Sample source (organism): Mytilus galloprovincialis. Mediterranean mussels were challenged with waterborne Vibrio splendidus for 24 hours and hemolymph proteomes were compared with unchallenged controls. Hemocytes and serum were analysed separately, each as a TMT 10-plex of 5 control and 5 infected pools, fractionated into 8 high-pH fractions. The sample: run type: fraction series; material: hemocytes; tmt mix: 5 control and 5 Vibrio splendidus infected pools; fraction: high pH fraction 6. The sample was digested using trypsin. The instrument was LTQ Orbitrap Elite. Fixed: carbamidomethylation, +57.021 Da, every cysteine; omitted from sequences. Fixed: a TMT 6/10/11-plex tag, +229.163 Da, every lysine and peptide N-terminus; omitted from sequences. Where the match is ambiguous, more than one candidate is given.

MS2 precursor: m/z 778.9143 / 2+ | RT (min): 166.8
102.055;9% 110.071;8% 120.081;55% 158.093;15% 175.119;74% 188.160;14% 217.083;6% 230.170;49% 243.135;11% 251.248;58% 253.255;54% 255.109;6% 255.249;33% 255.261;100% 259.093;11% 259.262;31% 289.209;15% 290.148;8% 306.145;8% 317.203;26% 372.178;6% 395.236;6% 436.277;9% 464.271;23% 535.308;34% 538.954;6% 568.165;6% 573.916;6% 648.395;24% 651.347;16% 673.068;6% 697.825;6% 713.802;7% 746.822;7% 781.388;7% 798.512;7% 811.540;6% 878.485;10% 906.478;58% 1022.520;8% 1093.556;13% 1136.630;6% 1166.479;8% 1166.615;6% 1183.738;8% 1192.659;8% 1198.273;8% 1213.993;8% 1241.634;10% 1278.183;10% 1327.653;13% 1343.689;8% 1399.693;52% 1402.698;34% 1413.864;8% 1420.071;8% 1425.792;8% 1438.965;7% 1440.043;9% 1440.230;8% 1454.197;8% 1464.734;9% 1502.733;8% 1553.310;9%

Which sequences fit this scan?
SFAIEELFTDR (confidence 99%)

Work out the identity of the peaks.
y1 at 175.119 | y2 at 290.148 | y5 at 651.347 | y8 at 1022.520 | y9 at 1093.556 | b1 at 317.203 | b2 at 464.271 | b3 at 535.308 | b4 at 648.395 | b6 at 906.478 | y1-NH3 at 158.093 | a1 at 289.209 | a2 at 436.277 | a6 at 878.485 | int(IEE) at 372.178 | immonium E at 102.055 | immonium F at 120.081 | tag ion at 230.170

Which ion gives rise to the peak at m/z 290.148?
What appears at m/z 290.148 is y2, namely the last 2 residues (DR), charge 1+.

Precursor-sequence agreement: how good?
Theoretical m/z 778.9115; mass error +3.6 ppm.

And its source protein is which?
ADF-H domain-containing protein (MGAL_10B004338, A0A8B6CBH0), residues 14 to 24.